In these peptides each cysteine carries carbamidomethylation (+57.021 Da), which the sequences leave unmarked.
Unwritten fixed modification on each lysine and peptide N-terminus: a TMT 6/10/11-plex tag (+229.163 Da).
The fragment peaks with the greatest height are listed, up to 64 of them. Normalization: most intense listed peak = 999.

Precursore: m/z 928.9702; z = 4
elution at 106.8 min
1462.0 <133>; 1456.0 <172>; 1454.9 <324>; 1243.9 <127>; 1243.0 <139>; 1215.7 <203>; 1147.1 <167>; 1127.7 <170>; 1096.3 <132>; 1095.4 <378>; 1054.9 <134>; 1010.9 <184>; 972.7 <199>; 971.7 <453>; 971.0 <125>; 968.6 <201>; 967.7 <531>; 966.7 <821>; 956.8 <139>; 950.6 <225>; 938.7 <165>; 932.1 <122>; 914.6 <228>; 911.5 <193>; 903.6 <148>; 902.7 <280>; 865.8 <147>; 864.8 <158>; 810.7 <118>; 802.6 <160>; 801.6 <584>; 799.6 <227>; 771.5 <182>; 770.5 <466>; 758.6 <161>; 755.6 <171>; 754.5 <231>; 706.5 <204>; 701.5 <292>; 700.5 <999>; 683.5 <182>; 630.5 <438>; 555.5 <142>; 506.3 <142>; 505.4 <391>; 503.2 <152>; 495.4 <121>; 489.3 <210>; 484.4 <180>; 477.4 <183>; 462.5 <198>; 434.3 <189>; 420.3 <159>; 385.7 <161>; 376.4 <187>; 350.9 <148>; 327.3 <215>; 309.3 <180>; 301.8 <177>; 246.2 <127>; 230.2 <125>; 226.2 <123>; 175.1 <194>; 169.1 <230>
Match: GAM(+15.99)PPAPVPAGTPAPPGPATMM(+15.99)PDGTLGLTPPTTER [0.45]; alternatively GAM(+15.99)PPAPVPAGTPAPPGPATM(+15.99)MPDGTLGLTPPTTER [0.40]
Localization is not certain.
Protein match: Non-POU domain-containing octamer-binding protein (NONO, Q15233); Position in protein: 399-434; Taxon: Homo sapiens; Measured neutral mass: 3711.852 Da
Identified fragments under the best match:
y(1) 175.1
y(6)²⁺ 350.9
a(3) 477.4
y(4)-NH3 489.3
b(3) 505.4
y(6)-NH3 683.5
y(6) 700.5
y(6) M+1 701.5
b(6) 770.5
b(6) M+1 771.5
y(7) 801.6
y(7) M+1 802.6
y(8) 914.6
a(8) 938.7
b(8) 966.7
b(8) M+1 967.7
y(9) 971.7
y(9) M+1 972.7
y(12) 1243.0
y(12) M+1 1243.9
y(14) 1454.9
y(14) M+1 1456.0

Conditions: The analysed material came from Homo sapiens. Proteins were subjected to digestion with trypsin. Precursors were fragmented using HCD; instrument: Orbitrap Fusion. The fragment scans are low resolution (about ±0.5 m/z).